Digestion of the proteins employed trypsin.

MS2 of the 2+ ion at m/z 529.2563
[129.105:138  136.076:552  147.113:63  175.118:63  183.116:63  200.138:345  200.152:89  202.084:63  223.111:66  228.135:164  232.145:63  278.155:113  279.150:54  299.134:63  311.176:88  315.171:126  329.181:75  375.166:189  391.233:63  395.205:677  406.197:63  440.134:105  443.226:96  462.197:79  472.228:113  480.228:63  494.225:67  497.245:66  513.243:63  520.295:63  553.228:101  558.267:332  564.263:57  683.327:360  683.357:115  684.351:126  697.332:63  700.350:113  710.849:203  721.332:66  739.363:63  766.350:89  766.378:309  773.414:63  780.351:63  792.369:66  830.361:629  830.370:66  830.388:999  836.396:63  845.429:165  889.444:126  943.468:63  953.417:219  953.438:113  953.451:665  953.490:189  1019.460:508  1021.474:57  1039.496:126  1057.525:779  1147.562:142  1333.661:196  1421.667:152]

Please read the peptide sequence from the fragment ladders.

The precursor's neutral mass is 1056.498 Da, given m/z 529.2563 and charge 2+.

y ladder, starting at 19.018 for water plus a proton, read from the C-terminus:
y1 147.113: +128.095 = K
y2 278.155: +131.042 = M
y3 391.233: +113.078 = L/I
y5 683.357: +292.124 = tentatively E + Y, order unknown
y7 943.468: +260.111 = tentatively L/I + M(+15.99), or P + Y, order unknown
Last y ion to whole peptide (MH+): 114.04 = N

b fragments, read from the N-terminus, starting with one proton (1.007):
b2 228.135: +227.128 = tentatively A + R, or L/I + N, or Q + V, order unknown
b3 375.166: +147.031 = M(+15.99)
b? 780.351: +405.185 = an unassigned stretch
Delta mass, final b ion to full peptide (MH+ minus water): 259.14 = tentatively K + M, order unknown

Between the cleavages of b 228.135 and y 943.468, by the precursor mass: 113.09 = L/I

Combined: NLM(ox)(292.124 Da)LMK. These steps give only the mass of each gap. Any L could be I.

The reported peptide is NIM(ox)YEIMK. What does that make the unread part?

292.124 = YE (calculated 292.106)
The peptide's calculated mass is 1056.498 Da.

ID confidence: 0.99
Ions assigned:
* 136.076 = Imm-Y
* 147.113 = y1
* 200.138 = a2
* 228.135 = b2
* 278.155 = y2
* 375.166 = b3
* 391.233 = y3
* 472.228 = y7(2+)
* 683.357 = y5
* 766.378 = y6-CH4SO
* 780.351 = b6
* 830.370 = y6
* 943.468 = y7